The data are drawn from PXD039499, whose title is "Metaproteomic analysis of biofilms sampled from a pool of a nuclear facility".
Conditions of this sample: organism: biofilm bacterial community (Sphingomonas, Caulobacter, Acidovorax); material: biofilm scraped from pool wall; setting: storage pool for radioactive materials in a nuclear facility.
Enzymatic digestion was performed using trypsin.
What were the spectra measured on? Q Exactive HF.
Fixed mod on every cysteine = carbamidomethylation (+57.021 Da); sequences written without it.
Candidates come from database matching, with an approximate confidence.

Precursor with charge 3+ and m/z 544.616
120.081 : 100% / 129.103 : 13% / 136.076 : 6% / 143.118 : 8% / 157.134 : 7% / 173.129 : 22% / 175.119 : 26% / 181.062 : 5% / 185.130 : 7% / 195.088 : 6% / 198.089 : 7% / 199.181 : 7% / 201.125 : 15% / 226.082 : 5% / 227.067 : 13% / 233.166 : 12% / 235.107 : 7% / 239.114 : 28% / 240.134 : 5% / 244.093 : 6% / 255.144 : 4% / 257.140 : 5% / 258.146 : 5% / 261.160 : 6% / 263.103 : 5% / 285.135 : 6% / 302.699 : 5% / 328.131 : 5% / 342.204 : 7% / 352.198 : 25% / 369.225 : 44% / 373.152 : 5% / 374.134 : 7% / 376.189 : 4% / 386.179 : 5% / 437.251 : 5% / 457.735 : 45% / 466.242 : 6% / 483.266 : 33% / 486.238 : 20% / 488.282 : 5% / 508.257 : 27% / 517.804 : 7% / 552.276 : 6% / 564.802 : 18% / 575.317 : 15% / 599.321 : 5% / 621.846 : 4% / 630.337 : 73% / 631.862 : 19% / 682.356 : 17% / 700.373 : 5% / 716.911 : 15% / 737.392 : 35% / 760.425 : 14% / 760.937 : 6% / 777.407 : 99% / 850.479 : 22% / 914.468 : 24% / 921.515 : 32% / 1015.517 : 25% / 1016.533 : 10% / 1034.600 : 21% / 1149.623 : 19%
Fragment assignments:
ion	m/z
Imm-F	120.081
y1	175.119
b2-H2O	226.082
b2-NH3	227.067
internal FL-CO	233.166
internal DF-CO	235.107
internal TH	239.114
b2	244.093
y2-NH3	255.144
internal HF-CO	257.140
internal FL	261.160
internal DF	263.103
internal HF	285.135
y3-NH3	352.198
y3	369.225
b3-H2O	373.152
b3-NH3	374.134
internal DFL	376.189
y7++	457.735
y4-NH3	466.242
y4	483.266
b4-H2O	486.238
y8++	508.257
y9++	564.802
b5-H2O	599.321
y5	630.337
b6-H2O	700.373
y6	777.407
y7	914.468
y8	1015.517
Sequence: QDFLITHFFNPPR (99%)
Mods: none
Molecular formula: C78H110N20O19
Matched intensity: 64%
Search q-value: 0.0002